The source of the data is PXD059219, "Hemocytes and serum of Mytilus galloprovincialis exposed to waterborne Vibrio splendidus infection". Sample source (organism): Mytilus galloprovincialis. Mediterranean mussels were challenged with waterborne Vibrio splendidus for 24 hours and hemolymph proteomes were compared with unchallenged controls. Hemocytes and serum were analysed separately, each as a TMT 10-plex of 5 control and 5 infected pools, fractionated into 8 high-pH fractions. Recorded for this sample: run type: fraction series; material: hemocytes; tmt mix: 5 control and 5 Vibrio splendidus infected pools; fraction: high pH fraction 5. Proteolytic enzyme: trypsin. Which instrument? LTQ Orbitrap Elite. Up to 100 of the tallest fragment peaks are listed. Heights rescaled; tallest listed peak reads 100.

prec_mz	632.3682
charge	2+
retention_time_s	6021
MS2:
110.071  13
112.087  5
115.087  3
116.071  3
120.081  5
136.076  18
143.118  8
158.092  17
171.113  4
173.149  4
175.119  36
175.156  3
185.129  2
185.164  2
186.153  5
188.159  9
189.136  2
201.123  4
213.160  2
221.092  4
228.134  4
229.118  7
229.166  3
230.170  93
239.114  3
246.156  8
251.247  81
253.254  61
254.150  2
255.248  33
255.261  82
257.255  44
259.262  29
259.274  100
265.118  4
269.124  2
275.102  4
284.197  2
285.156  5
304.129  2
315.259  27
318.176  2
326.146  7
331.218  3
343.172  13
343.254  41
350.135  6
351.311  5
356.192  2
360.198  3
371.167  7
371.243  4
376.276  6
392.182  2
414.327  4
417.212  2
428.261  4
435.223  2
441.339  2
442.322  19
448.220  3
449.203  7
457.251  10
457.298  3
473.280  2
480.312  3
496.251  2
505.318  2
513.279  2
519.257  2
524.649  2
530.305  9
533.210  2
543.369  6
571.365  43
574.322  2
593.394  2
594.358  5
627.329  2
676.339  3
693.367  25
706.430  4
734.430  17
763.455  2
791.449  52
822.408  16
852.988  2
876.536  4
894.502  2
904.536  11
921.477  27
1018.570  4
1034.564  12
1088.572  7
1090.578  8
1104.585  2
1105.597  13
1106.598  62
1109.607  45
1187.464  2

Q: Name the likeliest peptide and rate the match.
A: [TMT6plex]-LVEYGINAR
Conf.: very strong, 99%

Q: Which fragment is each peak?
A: 112.087 -> R-NH3 immonium | 136.076 -> Y immonium | 158.092 -> y1-NH3 | 175.119 -> y1 | 230.170 -> intact tag | 246.156 -> y2 | 285.156 -> int(GIN) | 315.259 -> a1 | 343.172 -> y3-NH3 | 343.254 -> b1 | 350.135 -> int(EYG) | 356.192 -> int(GINA) | 360.198 -> y3 | 392.182 -> int(VEY) | 414.327 -> a2 | 442.322 -> b2 | 448.220 -> int(YGIN) | 449.203 -> int(VEYG) | 473.280 -> y4 | 513.279 -> y5-NH3 | 530.305 -> y5 | 543.369 -> a3 | 571.365 -> b3 | 676.339 -> y6-NH3 | 693.367 -> y6 | 706.430 -> a4 | 734.430 -> b4 | 763.455 -> a5 | 791.449 -> b5 | 822.408 -> y7 | 876.536 -> a6 | 904.536 -> b6 | 921.477 -> y8 | 1018.570 -> b7